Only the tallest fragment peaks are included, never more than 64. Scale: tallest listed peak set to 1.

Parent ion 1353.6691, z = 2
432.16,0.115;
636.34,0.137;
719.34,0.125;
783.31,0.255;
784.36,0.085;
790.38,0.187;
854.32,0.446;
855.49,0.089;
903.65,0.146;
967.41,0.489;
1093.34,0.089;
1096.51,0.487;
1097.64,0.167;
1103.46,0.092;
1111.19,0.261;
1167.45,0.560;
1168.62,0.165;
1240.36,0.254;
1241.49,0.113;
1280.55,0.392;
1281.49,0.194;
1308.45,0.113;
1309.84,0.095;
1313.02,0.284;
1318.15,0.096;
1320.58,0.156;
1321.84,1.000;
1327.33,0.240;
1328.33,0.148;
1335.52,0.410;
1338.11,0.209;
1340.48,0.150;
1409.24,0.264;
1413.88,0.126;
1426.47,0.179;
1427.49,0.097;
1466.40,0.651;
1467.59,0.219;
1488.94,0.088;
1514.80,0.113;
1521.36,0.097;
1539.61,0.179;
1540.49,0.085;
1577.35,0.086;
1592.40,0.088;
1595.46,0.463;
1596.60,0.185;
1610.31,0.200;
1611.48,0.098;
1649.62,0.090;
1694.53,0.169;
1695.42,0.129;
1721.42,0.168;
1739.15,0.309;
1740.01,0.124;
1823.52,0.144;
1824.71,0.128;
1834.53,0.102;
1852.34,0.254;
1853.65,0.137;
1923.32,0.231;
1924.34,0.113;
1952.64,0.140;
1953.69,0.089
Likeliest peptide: APGTVLSQEEVEGELAELAM[+15.9949]GFLGSR
Est. probability: 99%
Mods: oxidation on M20
Formula: C116H188N30O42S
Calculated monoisotopic mass: 2705.3218 Da
Explained intensity: 55%
Backbone bonds with an ion: 14 of 25
Protein match: Protein phosphatase 1F (PPM1F, P49593)
Position in protein: 44-69
Neutral mass: 2705.324 Da
Peak identities: y(4) = 432.16 | y(6) = 636.34 | y(7) = 783.31 | y(8) = 854.32 | y(9) = 967.41 | y(10) = 1096.51 | y(11) = 1167.45 | y(12) = 1280.55 | y(14) = 1466.40 | y(15) = 1595.46 | y(16) = 1694.53 | y(17) = 1823.52 | y(18) = 1952.64 | y(25)(2+) = 1318.15 | b(11) = 1111.19 | b(12) = 1240.36 | b(14) = 1426.47 | b(15) = 1539.61 | b(11)-18 = 1093.34 | y(7)+i = 784.36 | y(8)+i = 855.49 | y(10)+i = 1097.64 | y(11)+i = 1168.62 | b(12)+i = 1241.49 | y(12)+i = 1281.49 | b(14)+i = 1427.49 | y(14)+i = 1467.59 | b(15)+i = 1540.49 | y(15)+i = 1596.60 | y(16)+i = 1695.42 | y(17)+i = 1824.71 | y(18)+i = 1953.69

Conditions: The sample under study is from Homo sapiens. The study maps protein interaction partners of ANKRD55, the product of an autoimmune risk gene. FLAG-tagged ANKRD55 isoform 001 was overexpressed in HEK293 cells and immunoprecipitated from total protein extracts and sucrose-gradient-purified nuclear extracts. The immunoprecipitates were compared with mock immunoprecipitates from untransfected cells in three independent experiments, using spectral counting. Experimental condition: strain: HEK293; material: cells; genotype: overexpression of FLAG-ANKRD55 isoform 001; extract: total protein extract, FLAG immunoprecipitate; method: nanoLC-MS/MS, LTQ Orbitrap XL, DDA CID. The peptides result from digestion with trypsin. MS/MS fragmentation: CID. Low-resolution MS/MS; allow 0.5 m/z on fragment masses.